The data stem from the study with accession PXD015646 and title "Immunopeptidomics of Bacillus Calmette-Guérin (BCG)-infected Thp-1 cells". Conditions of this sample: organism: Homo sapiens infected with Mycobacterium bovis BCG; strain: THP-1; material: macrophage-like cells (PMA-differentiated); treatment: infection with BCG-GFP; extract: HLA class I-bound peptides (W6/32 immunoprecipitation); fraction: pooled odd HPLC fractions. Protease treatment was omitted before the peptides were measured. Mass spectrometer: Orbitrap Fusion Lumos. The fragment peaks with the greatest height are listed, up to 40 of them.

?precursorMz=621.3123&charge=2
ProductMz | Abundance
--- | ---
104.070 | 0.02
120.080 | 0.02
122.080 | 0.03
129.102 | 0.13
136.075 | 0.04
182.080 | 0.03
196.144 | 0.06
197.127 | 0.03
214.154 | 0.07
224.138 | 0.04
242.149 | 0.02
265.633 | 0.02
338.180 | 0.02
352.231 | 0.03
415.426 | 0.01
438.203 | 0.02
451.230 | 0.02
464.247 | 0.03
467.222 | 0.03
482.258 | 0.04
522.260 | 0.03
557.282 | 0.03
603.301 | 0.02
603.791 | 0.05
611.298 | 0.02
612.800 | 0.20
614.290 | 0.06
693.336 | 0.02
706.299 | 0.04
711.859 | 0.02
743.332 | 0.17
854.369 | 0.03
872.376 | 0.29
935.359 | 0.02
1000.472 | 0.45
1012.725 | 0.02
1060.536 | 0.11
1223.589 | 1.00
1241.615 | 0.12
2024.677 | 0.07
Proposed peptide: QLKEEFERY
ID confidence: 99%
Matched intensity: 53%
Cleavages seen: 8 of 8
Observed mass: 1240.610 Da
Residues the ladder does not order: none
Peaks accounted for:
  182.080 y1
  338.180 y2
  467.222 y3
  614.290 y4
  743.332 y5
  872.376 y6
  1000.472 y7
  557.282 y8++
  242.149 b2
  1060.536 b8
  854.369 y6-H2O
  224.138 b2-H2O
  352.231 b3-H2O
  482.258 b4-NH3
  611.298 b5-NH3
  522.260 b8-NH3++
  214.154 a2
  612.800 p-NH3++
  1241.615 p
  120.080 imm. F
  136.075 imm. Y